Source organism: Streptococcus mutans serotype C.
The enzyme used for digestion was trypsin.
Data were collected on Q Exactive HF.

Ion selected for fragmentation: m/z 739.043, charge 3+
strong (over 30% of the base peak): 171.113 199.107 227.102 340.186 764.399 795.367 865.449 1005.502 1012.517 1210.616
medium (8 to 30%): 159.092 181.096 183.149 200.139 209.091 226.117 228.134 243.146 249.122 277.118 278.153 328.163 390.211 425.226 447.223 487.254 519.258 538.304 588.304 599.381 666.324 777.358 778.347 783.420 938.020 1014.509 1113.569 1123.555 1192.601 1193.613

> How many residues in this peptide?
18 residues long.

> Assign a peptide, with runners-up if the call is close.
NKFEFEPLPTFTPELFMK [99%]

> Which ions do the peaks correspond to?
  171.11 int PT-CO
  181.10 int PT-H2O
  199.11 int PT
  209.09 int EP-H2O
  226.12 b2-NH3
  227.10 int EP
  243.15 b2
  249.12 int TF
  277.12 int FE
  278.15 y2
  340.19 int EPL
  390.21 b3
  447.22 int PTFT
  487.25 int FEPL
  519.26 b4
  538.30 y4
  666.32 b5
  764.40 y6
  777.36 b6-H2O
  778.35 b6-NH3
  795.37 b6
  865.45 y7
  1005.50 b8
  1012.52 y8
  1113.57 y9
  1192.60 y10-H2O
  1193.61 y10-H2O M+1
  1210.62 y10

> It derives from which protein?
Peptide chain release factor 3 (prfC, Q8DV91), residues 373 to 390.

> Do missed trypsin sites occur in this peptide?
Yes, 1: after K2.

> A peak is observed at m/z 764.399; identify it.
m/z 764.399 is identified as y6, representing the last 6 residues (PELFMK), charge 1+.

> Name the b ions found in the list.
b2, b3, b4, b5, b6 and b8.